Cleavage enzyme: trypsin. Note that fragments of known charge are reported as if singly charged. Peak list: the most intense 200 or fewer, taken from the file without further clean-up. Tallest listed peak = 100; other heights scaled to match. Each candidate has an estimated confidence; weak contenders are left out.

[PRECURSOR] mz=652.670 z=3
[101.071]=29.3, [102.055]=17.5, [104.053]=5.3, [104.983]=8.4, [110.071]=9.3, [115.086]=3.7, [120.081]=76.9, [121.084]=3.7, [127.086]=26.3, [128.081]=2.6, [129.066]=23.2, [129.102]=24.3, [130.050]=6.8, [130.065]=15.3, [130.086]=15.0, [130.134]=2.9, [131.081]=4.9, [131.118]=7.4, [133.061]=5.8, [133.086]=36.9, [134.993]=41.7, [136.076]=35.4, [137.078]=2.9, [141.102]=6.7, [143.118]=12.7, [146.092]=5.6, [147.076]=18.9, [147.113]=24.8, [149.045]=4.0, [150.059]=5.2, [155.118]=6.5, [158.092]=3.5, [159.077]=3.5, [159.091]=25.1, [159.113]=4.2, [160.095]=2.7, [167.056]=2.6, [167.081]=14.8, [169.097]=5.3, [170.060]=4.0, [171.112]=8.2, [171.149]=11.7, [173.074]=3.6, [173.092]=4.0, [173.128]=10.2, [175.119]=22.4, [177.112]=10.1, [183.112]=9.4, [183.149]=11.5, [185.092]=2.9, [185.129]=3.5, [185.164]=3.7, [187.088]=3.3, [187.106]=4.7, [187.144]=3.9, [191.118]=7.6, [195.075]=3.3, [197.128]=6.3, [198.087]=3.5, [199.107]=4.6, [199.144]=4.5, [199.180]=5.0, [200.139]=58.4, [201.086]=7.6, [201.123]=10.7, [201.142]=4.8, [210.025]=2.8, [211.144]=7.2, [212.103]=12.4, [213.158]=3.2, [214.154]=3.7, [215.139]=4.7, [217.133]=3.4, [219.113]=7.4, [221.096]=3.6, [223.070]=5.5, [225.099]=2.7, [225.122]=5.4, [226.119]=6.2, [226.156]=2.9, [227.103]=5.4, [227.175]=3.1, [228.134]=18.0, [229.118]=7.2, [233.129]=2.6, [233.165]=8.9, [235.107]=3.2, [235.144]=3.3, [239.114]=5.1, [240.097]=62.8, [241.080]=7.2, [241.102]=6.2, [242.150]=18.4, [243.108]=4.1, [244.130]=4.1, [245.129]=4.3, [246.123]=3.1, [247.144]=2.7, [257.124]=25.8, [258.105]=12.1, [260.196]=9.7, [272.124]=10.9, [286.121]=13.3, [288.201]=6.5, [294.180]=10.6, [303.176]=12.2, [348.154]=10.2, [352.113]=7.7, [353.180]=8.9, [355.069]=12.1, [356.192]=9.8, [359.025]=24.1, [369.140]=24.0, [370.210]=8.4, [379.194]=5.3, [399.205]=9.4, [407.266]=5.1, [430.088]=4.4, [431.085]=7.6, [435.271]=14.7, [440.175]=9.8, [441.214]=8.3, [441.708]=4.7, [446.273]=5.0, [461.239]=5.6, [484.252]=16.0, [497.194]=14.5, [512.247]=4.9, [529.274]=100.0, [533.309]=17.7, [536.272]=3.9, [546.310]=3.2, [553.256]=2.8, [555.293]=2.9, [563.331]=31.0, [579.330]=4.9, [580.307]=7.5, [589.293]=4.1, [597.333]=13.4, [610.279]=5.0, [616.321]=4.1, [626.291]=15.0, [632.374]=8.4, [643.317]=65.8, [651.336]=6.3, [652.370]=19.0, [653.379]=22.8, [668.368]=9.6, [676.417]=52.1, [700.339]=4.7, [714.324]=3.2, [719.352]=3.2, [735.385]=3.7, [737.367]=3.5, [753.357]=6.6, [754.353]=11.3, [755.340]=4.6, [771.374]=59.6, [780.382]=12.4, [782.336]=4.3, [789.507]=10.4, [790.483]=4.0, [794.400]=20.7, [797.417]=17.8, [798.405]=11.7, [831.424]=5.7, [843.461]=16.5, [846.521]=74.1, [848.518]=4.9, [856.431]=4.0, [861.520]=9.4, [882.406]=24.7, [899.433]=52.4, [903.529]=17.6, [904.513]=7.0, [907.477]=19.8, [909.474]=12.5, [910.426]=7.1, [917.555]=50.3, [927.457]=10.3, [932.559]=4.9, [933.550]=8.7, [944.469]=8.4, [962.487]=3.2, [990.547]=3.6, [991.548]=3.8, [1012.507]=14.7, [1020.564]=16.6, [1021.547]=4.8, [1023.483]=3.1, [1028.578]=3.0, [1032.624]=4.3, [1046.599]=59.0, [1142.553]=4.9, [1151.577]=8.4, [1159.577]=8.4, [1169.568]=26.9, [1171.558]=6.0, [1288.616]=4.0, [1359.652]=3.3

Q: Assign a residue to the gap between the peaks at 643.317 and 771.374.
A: The separation is 128.057, consistent with glutamine (Q) at residue mass 128.059.

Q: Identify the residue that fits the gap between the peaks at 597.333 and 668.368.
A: The spacing comes out at 71.035. That corresponds to alanine (A), residue mass 71.037.

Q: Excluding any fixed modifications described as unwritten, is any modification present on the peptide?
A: The answer is no.

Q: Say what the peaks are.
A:
y1 +Q 147.08
y2 +R 303.18
y4 +PE 529.27
y5 +N 643.32
y6 +Q 771.37
y7 +Q 899.43
y8 +L 1012.51
y9 +F 1159.58
y9^2+ 580.31
y10 +E 1288.62
y11 +A 1359.65
b2 +NI 228.13
b3 +Q 356.19
b4 +Q 484.25
b5 +L 597.33
b6 +A 668.37
b7 +E 797.42
b8 +F 944.47
y1-H2O 129.07
y1-NH3 130.05
y4-NH3 512.25
y5-NH3 626.29
y6-H2O 753.36
y6-NH3 754.35
y7-NH3 882.41
y7-H2O^2+ 441.21
y7-NH3^2+ 441.71
y9-NH3 1142.55
y14-NH3^2+ 856.43
b5-H2O 579.33
b7-NH3 780.38
b8-NH3 927.46
a2 200.14
AEF internal 348.15
IQQ internal 370.21
LAEF internal 461.24
imm(Q) 101.07
imm(E) 102.06
imm(F) 120.08
imm(F) isotope 121.08
a2 isotope 201.14

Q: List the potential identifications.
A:
1) NIQQLAEFLQQNPERQ [near certain, 99%]

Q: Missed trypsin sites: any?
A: 1; cleavage was missed after R15.

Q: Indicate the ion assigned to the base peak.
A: Peak at m/z 529.274, assigned y4: the last 4 residues (PERQ), charge 1+.

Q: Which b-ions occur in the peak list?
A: b2, b3, b4, b5, b6, b7 and b8.